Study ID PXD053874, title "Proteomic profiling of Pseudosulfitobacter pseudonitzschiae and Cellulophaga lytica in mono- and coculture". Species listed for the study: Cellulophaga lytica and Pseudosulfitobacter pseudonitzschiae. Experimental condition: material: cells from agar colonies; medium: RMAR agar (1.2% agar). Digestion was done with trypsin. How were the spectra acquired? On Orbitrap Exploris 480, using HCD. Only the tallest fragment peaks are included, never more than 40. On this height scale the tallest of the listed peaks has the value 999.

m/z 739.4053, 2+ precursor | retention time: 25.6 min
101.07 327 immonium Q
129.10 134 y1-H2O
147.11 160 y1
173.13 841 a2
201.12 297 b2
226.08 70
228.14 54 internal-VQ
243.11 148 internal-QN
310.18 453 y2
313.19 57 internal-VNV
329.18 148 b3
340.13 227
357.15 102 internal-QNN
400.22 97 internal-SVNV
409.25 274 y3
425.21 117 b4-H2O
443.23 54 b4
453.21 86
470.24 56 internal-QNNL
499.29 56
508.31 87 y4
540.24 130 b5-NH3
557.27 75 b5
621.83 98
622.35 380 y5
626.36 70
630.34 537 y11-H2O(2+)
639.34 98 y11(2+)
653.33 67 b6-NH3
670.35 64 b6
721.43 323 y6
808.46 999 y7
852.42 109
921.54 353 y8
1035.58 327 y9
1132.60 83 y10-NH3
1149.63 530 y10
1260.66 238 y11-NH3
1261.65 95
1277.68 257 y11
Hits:
1. TVQNNLSVNVVYK (99%)
Mods: none; Formula: C65H108N18O21; Monoisotopic mass: 1476.7936 Da; Precursor error: +1.6 ppm; Neutral mass: 1476.796 Da